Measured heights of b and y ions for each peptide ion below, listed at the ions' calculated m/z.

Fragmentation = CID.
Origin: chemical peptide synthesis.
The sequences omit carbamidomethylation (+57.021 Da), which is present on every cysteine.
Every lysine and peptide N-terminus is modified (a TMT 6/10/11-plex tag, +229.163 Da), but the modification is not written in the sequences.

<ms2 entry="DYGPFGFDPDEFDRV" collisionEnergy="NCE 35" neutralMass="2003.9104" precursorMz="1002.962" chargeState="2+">
<Mz>345.197 508.260 536.283 565.282 665.325 809.403 866.425 877.405 944.423 1013.493 1128.520 1196.522 1340.600 1440.643 1469.642 1497.664 1660.728 1731.738</Mz>
<int>0.04 0.03 0.03 0.04 0.20 0.04 0.04 0.97 0.05 0.03 1.00 0.02 0.11 0.02 0.02 0.02 0.04 0.04</int>
<assignment>"b1" "b2" "y4" "b3" "y5" "b5" "b6" "y7" "b14++" "b7" "b8" "y10" "b10" "y12" "b11" "y13" "y14" "b13"</assignment>
</ms2>

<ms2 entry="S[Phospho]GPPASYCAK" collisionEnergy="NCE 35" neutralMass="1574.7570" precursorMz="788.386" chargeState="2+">
<Mz>376.276 397.169 447.313 454.190 513.268 551.243 561.794 590.305 607.344 719.333 770.407 806.365 857.439 928.476 1025.529 1122.582 1129.459 1179.603 1200.496</Mz>
<int>0.21 0.37 0.15 0.11 0.02 0.04 0.07 0.02 0.23 0.26 0.43 0.02 0.39 0.05 0.13 0.49 0.05 1.00 0.09</int>
<assignment>"y1" "b1" "y2" "b2" "y7++" "b3" "y8++" "y9++" "y3" "b5" "y4" "b6" "y5" "y6" "y7" "y8" "b8" "y9" "b9"</assignment>
</ms2>

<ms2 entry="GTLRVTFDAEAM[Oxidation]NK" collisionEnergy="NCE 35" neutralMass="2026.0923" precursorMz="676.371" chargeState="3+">
<Mz>376.276 490.319 560.322 657.424 660.361 695.880 908.471</Mz>
<int>0.09 0.09 1.00 0.09 0.45 0.18 0.27</int>
<assignment>"y1" "y2" "b8++" "b4" "b10++" "b11++" "y6"</assignment>
</ms2>